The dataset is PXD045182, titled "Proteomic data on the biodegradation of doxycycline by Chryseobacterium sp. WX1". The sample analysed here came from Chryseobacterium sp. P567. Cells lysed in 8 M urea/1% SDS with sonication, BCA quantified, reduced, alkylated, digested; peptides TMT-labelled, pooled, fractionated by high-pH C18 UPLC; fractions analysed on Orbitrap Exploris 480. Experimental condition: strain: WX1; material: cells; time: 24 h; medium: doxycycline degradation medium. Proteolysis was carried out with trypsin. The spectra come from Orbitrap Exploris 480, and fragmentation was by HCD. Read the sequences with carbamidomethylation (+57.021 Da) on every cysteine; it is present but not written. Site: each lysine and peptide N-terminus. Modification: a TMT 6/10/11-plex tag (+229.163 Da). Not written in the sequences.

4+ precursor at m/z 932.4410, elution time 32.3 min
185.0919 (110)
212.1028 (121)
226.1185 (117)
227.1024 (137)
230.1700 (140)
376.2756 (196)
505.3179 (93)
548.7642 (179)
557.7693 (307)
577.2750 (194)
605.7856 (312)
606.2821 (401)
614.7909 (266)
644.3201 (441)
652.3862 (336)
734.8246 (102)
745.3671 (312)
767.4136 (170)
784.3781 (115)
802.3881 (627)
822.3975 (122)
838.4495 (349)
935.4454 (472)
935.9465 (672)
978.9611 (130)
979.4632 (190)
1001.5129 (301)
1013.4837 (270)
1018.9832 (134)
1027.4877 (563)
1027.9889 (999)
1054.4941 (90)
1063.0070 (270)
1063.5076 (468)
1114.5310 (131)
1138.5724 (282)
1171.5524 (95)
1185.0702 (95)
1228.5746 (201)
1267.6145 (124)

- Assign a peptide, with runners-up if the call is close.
  AGNGDTGPNTGGMGSVAPSPEFTQEHYADFEK - very high

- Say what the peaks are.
  376.28 = y1 | 505.32 = y2 | 652.39 = y3 | 767.41 = y4 | 838.45 = y5 | 1001.51 = y6 | 1138.57 = y7 | 1267.61 = y8 | 822.40 = y11++ | 935.45 = y13++ | 978.96 = y14++ | 1027.49 = y15++ | 1063.01 = y16++ | 644.32 = b5 | 745.37 = b6 | 802.39 = b7 | 1013.48 = b9 | 1114.53 = b10 | 1171.55 = b11 | 1228.57 = b12 | 1018.98 = y15-NH3++ | 1054.49 = y16-NH3++ | 784.38 = b7-H2O | 185.09 = int. PS | 212.10 = int. PN | 227.10 = int. PE | 230.17 = cleaved tag | 935.95 = y13++ isotope | 979.46 = y14++ isotope | 1027.99 = y15++ isotope | 1063.51 = y16++ isotope

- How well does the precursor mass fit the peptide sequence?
  The calculated m/z is 932.4400, so the error is +1.1 ppm.

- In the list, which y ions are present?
  y1, y2, y3, y4, y5, y6, y7, y8, y11, y13, y14, y15 and y16.